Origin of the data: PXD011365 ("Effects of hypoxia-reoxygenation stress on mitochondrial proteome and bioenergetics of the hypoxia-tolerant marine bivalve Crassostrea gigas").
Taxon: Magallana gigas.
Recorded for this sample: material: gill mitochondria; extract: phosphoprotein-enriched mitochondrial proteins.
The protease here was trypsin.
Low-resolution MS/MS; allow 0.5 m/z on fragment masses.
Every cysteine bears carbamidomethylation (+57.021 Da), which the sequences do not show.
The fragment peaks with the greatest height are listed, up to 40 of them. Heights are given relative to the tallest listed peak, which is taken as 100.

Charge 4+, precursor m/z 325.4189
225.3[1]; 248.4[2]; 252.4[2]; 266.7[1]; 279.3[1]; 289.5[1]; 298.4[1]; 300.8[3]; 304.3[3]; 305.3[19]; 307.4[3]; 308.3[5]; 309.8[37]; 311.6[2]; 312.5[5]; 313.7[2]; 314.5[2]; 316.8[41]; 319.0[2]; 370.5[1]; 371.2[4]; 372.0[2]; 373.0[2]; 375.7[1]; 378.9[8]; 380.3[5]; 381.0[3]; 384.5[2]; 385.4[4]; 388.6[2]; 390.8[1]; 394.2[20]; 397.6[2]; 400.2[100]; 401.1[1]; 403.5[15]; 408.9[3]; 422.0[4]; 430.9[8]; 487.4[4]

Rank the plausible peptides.
TSHITNLM(+15.99)HTK (high)

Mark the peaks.
380.3: y6²⁺
430.9: y7²⁺
487.4: y8²⁺
400.2: y10³⁺

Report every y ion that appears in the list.
y6, y7, y8 and y10.

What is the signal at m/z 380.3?
The annotation at m/z 380.3 is y6²⁺, which stands for the last 6 residues (NLMHTK), charge 2+.

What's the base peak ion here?
The peak at m/z 400.2 comes from y10³⁺, that is, the last 10 residues (SHITNLMHTK), charge 3+.